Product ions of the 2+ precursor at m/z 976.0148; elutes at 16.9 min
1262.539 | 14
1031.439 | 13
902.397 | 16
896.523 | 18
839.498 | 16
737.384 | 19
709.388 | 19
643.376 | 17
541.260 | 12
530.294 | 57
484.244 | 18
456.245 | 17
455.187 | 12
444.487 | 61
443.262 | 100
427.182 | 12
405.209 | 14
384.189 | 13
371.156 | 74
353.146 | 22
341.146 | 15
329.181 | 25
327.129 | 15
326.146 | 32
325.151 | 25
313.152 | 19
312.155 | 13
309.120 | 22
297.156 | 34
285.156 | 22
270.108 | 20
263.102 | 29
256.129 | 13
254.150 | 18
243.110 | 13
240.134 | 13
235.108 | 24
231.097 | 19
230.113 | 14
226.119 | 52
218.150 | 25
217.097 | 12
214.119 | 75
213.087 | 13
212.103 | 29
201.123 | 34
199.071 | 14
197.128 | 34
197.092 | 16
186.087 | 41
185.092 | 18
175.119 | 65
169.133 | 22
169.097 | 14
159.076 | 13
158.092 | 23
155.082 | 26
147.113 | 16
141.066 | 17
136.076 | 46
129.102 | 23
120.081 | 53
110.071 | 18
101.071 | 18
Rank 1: VNAGTEPGTDLGPVISPQAK - highly likely, 90%
Modifications: none
Calculated mass: 1950.0058 Da
Cleavages seen: 9 of 19
From protein: methylmalonate-semialdehyde dehydrogenase (CoA acylating) (CLF_107836, G7YR22)
Location: 267-286
Taxon: Clonorchis sinensis
Assignments:
immonium Q	101.071
y1-H2O	129.102
y1	147.113
b2-NH3	197.092
y2-NH3	201.123
int. AGT-H2O	212.103
b2	214.119
y2	218.150
int. AGT	230.113
int. NAG	243.110
int. GPV	254.150
int. PGT	256.129
b3	285.156
int. PQA	297.156
int. SPQ	313.152
b4-NH3	325.151
y3-NH3	329.181
int. PGTD	371.156
int. SPQA	384.189
y4	443.262
int. PGTDL	484.244
y5	530.294
int. PGTDLG	541.260
y6	643.376
y8	839.498
y9	896.523

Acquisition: The study's record names Rattus norvegicus and Clonorchis sinensis. Sample conditions: time: adult stage. Cleaved with trypsin. Data acquired on LTQ Orbitrap Elite.